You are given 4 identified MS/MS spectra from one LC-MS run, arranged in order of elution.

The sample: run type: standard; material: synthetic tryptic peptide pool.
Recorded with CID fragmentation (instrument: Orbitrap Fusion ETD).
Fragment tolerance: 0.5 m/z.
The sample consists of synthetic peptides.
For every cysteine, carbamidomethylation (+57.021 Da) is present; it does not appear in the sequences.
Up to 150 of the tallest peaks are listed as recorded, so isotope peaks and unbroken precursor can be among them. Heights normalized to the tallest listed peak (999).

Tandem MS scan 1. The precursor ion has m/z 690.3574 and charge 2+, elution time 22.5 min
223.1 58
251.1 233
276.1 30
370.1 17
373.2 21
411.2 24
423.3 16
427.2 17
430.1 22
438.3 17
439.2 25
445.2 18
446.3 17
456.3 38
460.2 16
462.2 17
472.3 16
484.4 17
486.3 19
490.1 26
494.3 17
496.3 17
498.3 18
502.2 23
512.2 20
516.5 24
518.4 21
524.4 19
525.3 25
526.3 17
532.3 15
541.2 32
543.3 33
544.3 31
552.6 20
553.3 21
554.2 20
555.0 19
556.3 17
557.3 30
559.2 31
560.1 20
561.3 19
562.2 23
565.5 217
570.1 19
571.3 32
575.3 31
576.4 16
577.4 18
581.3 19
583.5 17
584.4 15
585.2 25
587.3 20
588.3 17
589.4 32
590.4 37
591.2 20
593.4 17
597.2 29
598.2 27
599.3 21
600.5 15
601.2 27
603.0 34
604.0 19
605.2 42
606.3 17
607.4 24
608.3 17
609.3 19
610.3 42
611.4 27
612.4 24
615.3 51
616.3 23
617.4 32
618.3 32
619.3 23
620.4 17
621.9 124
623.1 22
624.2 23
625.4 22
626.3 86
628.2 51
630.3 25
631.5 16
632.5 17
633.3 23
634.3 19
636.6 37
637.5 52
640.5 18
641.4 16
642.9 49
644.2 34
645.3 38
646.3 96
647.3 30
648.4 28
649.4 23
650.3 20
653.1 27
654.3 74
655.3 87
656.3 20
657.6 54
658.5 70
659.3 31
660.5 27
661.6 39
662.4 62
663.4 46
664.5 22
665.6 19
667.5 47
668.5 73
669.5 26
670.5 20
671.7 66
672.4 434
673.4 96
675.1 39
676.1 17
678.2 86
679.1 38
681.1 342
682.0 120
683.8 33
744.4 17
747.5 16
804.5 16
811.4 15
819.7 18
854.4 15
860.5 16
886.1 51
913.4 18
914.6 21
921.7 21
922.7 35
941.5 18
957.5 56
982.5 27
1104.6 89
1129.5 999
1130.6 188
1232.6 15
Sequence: HLPGPQQQAFKE
Estimated probability: 99%
Elemental formula: C62H94N18O18
Matched intensity: 35%
Neutral mass: 1378.700 Da
Order not shown by the fragments: P3-P5, Q7-F10, K11-E12
Peaks accounted for:
276.1 y2 +KE
1129.5 y10
565.5 y10++
621.9 y11++ +L
251.1 b2 +HL
502.2 b5 +PGP
630.3 b6 +Q
1104.6 b10
605.2 y5-NH3
223.1 a2
681.1 parent-H2O++
606.3 y5-NH3 iso1
1130.6 y10 iso1

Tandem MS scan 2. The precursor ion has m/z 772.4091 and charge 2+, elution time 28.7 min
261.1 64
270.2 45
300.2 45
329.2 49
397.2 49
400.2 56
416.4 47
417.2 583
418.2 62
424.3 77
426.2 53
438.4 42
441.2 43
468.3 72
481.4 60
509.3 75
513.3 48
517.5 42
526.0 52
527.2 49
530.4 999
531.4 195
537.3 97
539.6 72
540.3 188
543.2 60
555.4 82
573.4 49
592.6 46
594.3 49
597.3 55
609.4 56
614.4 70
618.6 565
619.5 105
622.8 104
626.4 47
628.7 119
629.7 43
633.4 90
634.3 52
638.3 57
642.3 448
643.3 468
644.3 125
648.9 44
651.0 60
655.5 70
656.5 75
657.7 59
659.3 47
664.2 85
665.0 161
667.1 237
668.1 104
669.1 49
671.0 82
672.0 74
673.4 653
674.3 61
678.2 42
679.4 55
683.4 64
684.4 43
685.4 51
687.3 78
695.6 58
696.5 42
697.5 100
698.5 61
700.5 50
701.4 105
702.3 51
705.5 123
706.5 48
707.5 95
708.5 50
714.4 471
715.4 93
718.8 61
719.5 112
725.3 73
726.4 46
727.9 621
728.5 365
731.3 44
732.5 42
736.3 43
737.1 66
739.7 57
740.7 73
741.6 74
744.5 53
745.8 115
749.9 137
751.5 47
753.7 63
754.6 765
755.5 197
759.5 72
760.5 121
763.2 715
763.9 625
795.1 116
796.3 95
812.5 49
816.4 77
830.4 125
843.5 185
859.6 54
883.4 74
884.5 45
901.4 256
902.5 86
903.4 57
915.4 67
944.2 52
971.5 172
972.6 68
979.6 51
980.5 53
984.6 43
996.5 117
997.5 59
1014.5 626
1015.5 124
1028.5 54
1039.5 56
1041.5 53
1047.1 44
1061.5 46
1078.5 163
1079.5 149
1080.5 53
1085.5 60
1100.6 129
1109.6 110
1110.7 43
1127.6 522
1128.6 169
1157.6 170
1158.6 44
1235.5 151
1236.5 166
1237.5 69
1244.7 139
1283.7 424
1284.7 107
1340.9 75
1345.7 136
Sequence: VVTSGEQEAILRGNA
Estimated probability: 99%
Elemental formula: C64H110N20O24
Matched intensity: 51%
Neutral mass: 1542.804 Da
Order not shown by the fragments: none
Peaks accounted for:
261.1 y3 +GNA
417.2 y4 +R
530.4 y5 +L
643.3 y6 +I
714.4 y7 +A
843.5 y8 +E
971.5 y9 +Q
1100.6 y10 +E
1157.6 y11 +G
1244.7 y12 +S
622.8 y12++
1345.7 y13 +T
673.4 y13++
300.2 b3 +VVT
573.4 b6 +SGE
701.4 b7 +Q
830.4 b8 +E
901.4 b9 +A
1014.5 b10 +I
1127.6 b11 +L
1283.7 b12 +R
642.3 b12++
671.0 b13++ +G
727.9 b14++ +N
400.2 y4-NH3
513.3 y5-NH3
626.4 y6-NH3
426.2 b5-H2O
555.4 b6-H2O
683.4 b7-H2O
812.5 b8-H2O
883.4 b9-H2O
996.5 b10-H2O
1109.6 b11-H2O
763.2 parent-H2O++
418.2 y4 iso1
531.4 y5 iso1
644.3 y6 iso1
702.3 b7 iso1
715.4 y7 iso1
884.5 b9-H2O iso1
902.5 b9 iso1
972.6 y9 iso1
1015.5 b10 iso1
1128.6 b11 iso1
1158.6 y11 iso1
1284.7 b12 iso1

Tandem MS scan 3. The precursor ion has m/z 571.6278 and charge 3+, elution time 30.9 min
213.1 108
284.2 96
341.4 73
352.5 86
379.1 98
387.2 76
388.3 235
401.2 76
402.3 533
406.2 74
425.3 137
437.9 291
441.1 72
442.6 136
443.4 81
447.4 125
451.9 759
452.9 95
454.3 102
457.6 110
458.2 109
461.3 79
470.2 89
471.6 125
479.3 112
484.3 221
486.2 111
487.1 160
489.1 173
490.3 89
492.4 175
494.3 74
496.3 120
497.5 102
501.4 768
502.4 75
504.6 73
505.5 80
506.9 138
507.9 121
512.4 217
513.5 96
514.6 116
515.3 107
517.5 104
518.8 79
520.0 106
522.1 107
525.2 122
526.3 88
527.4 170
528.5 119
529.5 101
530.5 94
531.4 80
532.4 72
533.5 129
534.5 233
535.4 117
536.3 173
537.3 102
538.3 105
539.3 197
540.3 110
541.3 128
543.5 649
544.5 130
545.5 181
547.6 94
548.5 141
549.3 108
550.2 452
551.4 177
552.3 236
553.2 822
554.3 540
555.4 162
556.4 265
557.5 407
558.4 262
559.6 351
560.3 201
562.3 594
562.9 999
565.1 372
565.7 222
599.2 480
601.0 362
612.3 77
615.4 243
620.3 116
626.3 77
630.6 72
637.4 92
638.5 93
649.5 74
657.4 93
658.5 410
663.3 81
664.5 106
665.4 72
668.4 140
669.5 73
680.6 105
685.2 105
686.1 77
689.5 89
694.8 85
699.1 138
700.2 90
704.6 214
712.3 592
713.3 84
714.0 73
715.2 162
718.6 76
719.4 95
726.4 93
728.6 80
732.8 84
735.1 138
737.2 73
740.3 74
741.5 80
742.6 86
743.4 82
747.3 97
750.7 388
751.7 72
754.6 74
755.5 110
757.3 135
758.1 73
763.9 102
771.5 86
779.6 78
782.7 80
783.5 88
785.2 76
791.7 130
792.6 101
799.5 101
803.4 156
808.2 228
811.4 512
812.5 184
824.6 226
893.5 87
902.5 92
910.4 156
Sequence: SGTAHIHVVVLDVNDH
Estimated probability: 99%
Elemental formula: C74H117N23O24
Matched intensity: 20%
Neutral mass: 1711.862 Da
Order not shown by the fragments: S1-A4, I6-H7, V13-D15
Peaks accounted for:
484.3 y4
599.2 y5 +D
712.3 y6 +L
811.4 y7 +V
910.4 y8 +V
505.5 y9++ +V
630.6 y11++ +IH
699.1 y12++ +H
454.3 b5
803.4 b8 +IHV
402.3 b8++
902.5 b9 +V
451.9 b9++
501.4 b10++ +V
615.4 b12++ +LD
779.6 b15++ +VND
713.3 y6 iso1
812.5 y7 iso1

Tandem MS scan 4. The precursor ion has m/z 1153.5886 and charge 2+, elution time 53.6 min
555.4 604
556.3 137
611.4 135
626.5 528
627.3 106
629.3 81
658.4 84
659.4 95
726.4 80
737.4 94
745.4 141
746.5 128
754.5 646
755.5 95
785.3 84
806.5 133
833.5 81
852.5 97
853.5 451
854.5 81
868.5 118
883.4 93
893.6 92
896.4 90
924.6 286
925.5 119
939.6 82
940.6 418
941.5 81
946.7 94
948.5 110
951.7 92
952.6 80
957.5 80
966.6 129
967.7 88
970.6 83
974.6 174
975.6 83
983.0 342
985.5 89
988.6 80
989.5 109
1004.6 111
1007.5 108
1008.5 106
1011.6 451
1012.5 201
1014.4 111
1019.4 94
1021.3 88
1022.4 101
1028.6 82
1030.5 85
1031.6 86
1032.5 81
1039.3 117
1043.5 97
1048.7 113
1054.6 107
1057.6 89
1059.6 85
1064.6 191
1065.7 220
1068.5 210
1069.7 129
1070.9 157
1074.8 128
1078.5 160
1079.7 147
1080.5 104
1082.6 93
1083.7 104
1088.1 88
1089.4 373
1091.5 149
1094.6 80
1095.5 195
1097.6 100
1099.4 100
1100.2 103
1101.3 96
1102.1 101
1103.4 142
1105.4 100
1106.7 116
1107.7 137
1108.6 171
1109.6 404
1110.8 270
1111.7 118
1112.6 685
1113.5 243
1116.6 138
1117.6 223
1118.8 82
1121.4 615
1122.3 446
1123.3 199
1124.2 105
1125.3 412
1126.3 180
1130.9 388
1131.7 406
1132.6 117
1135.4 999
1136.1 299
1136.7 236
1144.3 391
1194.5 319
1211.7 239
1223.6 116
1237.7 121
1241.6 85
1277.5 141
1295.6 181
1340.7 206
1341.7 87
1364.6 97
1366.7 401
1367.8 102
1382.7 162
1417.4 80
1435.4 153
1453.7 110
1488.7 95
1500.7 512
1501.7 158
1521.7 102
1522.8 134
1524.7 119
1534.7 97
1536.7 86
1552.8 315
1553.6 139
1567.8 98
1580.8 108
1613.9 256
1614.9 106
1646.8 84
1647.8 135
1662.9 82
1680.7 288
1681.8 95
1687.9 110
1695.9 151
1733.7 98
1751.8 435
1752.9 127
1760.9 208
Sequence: PTM[Oxidation]EAFLCEVTSAVQAPLAVR
Estimated probability: 90%
Elemental formula: C100H164N26O32S2
Matched intensity: 38%
Neutral mass: 2305.163 Da
Order not shown by the fragments: P1-A5, P17-R21
Peaks accounted for:
555.4 y5
626.5 y6 +A
754.5 y7 +Q
853.5 y8 +V
924.6 y9 +A
1011.6 y10 +S
1112.6 y11 +T
1211.7 y12 +V
1340.7 y13 +E
1500.7 y14 +C
1613.9 y15 +L
1760.9 y16 +F
806.5 b7
1095.5 b9 +CE
1194.5 b10 +V
1295.6 b11 +T
1382.7 b12 +S
1453.7 b13 +A
1552.8 b14 +V
1680.7 b15 +Q
1751.8 b16 +A
737.4 y7-NH3
1094.6 y11-H2O
948.5 b8-H2O
1277.5 b11-H2O
1364.6 b12-H2O
1534.7 b14-H2O
1733.7 b16-H2O
1144.3 parent-H2O++
556.3 y5 iso1
627.3 y6 iso1
755.5 y7 iso1
854.5 y8 iso1
925.5 y9 iso1
1012.5 y10 iso1
1113.5 y11 iso1
1341.7 y13 iso1
1501.7 y14 iso1
1553.6 b14 iso1
1614.9 y15 iso1
1681.8 b15 iso1
1752.9 b16 iso1